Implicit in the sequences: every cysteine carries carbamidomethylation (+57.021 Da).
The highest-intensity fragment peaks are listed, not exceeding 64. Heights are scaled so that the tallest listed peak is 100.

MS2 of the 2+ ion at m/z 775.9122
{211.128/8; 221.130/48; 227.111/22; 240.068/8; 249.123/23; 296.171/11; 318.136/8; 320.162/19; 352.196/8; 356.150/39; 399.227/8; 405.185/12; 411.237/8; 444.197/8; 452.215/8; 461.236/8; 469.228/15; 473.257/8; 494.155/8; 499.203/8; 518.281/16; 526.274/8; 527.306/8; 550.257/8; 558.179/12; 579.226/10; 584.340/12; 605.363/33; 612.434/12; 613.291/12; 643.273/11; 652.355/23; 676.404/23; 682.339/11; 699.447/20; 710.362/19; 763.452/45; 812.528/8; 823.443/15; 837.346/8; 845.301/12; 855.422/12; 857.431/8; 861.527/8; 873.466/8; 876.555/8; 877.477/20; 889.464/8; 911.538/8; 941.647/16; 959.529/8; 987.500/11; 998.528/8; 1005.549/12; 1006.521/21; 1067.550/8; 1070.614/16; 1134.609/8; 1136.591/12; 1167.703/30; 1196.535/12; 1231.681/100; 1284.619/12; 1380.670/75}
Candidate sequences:
  TFAPEEISAM[+15.9949]VLVK, probability 99%
PTMs: oxidation on M10
Elemental formula: C70H115N15O22S
Precursor error: +2.4 ppm
Bond coverage: 7 of 13
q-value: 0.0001
Fragment annotation:
  221.130 a2
  249.123 b2
  320.162 b3
  469.228 int. PEEI
  605.363 y5
  676.404 y6
  763.452 y7
  812.528 y8-CH4SO
  1005.549 y9
  1070.614 y10-CH4SO
  1134.609 y10
  1231.681 y11

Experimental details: Sample origin: Xenopus laevis. Experimental condition: material: chromatin immunoprecipitate from sperm nuclei replicated in egg extract; extract: formaldehyde cross-linked chromatin immunoprecipitation, in-gel tryptic digest. Peptides were generated by digestion with trypsin. The instrument was TripleTOF 4600.